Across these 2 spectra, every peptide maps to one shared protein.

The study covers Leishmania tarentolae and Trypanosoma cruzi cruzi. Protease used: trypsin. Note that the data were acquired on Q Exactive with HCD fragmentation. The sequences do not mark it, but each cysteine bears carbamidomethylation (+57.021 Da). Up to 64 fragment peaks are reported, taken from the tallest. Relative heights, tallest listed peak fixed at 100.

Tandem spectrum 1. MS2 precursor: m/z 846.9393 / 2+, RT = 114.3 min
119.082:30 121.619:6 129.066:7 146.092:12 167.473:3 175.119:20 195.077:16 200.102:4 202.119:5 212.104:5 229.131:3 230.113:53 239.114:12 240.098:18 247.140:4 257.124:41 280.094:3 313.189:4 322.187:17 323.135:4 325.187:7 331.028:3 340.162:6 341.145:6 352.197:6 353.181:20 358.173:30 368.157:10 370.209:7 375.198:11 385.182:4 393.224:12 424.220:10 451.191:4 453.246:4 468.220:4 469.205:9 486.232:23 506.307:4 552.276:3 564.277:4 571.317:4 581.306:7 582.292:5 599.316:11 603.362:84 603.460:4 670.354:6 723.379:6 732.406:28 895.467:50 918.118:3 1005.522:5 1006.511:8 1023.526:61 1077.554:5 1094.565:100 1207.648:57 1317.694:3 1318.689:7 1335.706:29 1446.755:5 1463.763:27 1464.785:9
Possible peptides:
1. TQQQLAQYEPLAFR (99%)
Fragment assignments:
119.082 30 ?
121.619 6 ?
129.066 7 ?
146.092 12 ?
167.473 3 ?
175.119 20 y_1
195.077 16 ?
200.102 4 int. AQ
202.119 5 a_2
212.104 5 b_2-H2O
229.131 3 int. QQ-CO
230.113 53 b_2
239.114 12 ?
240.098 18 ?
247.140 4 ?
257.124 41 int. QQ
280.094 3 ?
313.189 4 int. QLA
322.187 17 y_2
323.135 4 ?
325.187 7 ?
331.028 3 ?
340.162 6 b_3-H2O
341.145 6 b_3-NH3
352.197 6 ?
353.181 20 ?
358.173 30 b_3
368.157 10 ?
370.209 7 int. QQL
375.198 11 ?
385.182 4 int. QQQ
393.224 12 y_3
424.220 10 ?
451.191 4 ?
453.246 4 ?
468.220 4 b_4-H2O
469.205 9 b_4-NH3
486.232 23 b_4
506.307 4 y_4
552.276 3 ?
564.277 4 ?
571.317 4 a_5
581.306 7 b_5-H2O
582.292 5 b_5-NH3
599.316 11 b_5
603.362 84 y_5
603.460 4 ?
670.354 6 b_6
723.379 6 y_12-H2O 2+
732.406 28 y_6
895.467 50 y_7
918.118 3 ?
1005.522 5 y_8-H2O
1006.511 8 ?
1023.526 61 y_8
1077.554 5 ?
1094.565 100 y_9
1207.648 57 y_10
1317.694 3 y_11-H2O
1318.689 7 y_11-NH3
1335.706 29 y_11
1446.755 5 ?
1463.763 27 y_12
1464.785 9 ?

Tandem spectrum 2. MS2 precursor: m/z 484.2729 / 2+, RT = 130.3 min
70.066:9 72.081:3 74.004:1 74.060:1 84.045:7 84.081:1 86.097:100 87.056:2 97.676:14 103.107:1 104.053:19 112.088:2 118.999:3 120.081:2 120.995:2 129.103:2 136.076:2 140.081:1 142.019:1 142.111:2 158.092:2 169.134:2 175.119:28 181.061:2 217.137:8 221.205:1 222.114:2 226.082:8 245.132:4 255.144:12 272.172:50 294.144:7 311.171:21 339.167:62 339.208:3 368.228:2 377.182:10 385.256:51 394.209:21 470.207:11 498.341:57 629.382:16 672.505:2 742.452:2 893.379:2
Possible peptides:
1. [Gln->pyro-Glu]-QNLMLLPR (99%)
Fragment assignments:
70.066 9 immonium P
72.081 3 ?
74.004 1 ?
74.060 1 ?
84.045 7 a_1
84.081 1 ?
86.097 100 immonium L/I
87.056 2 immonium N
97.676 14 ?
103.107 1 ?
104.053 19 immonium M
112.088 2 immonium R-NH3
118.999 3 ?
120.081 2 ?
120.995 2 ?
129.103 2 ?
136.076 2 ?
140.081 1 ?
142.019 1 ?
142.111 2 ?
158.092 2 y_1-NH3
169.134 2 ?
175.119 28 y_1
181.061 2 ?
217.137 8 int. LM-CO
221.205 1 ?
222.114 2 ?
226.082 8 b_2
245.132 4 int. LM
255.144 12 y_2-NH3
272.172 50 y_2
294.144 7 ?
311.171 21 a_3
339.167 62 b_3
339.208 3 ?
368.228 2 y_3-NH3
377.182 10 ?
385.256 51 y_3
394.209 21 ?
470.207 11 b_4
498.341 57 y_4
629.382 16 y_5
672.505 2 ?
742.452 2 ?
893.379 2 ?

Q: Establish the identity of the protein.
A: Uncharacterized protein (LtaPh_3633600, A0A640L0U1, Leishmania tarentolae).

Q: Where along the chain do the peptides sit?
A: QNLMLLPR (87-94), TQQQLAQYEPLAFR (95-108).

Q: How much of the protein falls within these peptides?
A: The protein has 194 residues and they cover 22 of them (11%).